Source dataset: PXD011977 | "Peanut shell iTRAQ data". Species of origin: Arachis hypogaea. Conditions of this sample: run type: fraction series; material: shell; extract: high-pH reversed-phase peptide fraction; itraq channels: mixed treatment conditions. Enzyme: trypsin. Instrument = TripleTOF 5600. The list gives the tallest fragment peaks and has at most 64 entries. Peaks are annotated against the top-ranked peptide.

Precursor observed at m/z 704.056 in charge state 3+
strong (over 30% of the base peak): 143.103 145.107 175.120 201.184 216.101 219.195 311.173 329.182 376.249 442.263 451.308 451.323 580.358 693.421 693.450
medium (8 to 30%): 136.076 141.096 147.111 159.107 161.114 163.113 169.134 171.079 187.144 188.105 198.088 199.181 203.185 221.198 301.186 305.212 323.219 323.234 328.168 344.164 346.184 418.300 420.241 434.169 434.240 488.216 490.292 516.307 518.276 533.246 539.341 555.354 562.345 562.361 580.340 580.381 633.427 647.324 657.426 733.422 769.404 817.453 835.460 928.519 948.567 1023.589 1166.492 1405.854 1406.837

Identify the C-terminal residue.
Lysine (K)

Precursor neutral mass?
Computed: 2109.146 Da. Method: (m/z − 1.00728) × 3.

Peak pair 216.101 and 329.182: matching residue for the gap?
The gap is 113.081, which matches leucine or isoleucine (L/I), residue mass 113.084.

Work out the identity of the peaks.
y1 (451.323), y2 (580.358), y3 (693.450), y7 (1023.589), b2 (216.101), b3 (329.182), b4 (442.263), b5 (555.354), y2-H2O (562.345), y6-H2O (948.567), y12-H2O++ (769.404), b2-H2O (198.088), b3-H2O (311.173), a2 (188.105), a3 (301.186), intact tag (305.212)

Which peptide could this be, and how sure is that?
  NTLLIMTSNVGSSVIEK(+304.21) - high, 99%

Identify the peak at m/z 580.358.
m/z 580.358 is due to y2, that is, the last 2 residues (EK), charge 1+.

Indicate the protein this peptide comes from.
Clp R domain-containing protein (Ahy_A08g041178, A0A445C1V2), residues 784 to 800; number of other genes with the same peptide: 2.

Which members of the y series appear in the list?
y1, y2, y3 and y7.